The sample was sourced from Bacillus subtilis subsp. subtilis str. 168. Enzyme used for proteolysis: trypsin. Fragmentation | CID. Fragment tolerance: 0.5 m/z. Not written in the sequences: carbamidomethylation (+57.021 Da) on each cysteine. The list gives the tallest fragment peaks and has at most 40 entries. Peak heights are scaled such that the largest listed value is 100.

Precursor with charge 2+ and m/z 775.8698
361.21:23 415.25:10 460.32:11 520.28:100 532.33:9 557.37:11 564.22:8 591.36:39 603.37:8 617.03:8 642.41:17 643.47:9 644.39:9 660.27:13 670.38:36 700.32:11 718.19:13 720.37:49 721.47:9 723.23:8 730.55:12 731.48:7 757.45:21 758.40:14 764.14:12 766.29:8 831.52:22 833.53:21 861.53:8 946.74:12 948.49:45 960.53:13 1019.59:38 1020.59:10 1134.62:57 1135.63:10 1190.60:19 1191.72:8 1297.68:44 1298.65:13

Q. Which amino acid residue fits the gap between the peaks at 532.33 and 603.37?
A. The two peaks differ by 71.04; this matches alanine (A), residue mass 71.04.

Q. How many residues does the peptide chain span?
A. 14 residues in total.

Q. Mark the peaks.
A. y3 at 361.21, y4 at 460.32, b5 at 532.33, y5 at 591.36, b6 at 603.37, b7-H2O at 700.32, y6 at 720.37, y6 M+1 at 721.47, b8 at 831.52, y7 at 833.53, y8 at 948.49, b9 at 960.53, y9 at 1019.59, y9 M+1 at 1020.59, y10 at 1134.62, y10 M+1 at 1135.63, b11 at 1190.60, b11 M+1 at 1191.72, y11 at 1297.68, y11 M+1 at 1298.65

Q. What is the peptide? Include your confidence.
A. GPVYDADIEMVSVR [90%]

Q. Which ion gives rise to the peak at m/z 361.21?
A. Ion: y3. m/z: 361.21. Corresponds to the last 3 residues (SVR), charge 1+.

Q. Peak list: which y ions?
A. y3, y4, y5, y6, y7, y8, y9, y10 and y11.

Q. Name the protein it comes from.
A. ATP synthase epsilon chain (atpC, P37812), residues 13 to 26.

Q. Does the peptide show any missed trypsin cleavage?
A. Zero missed sites.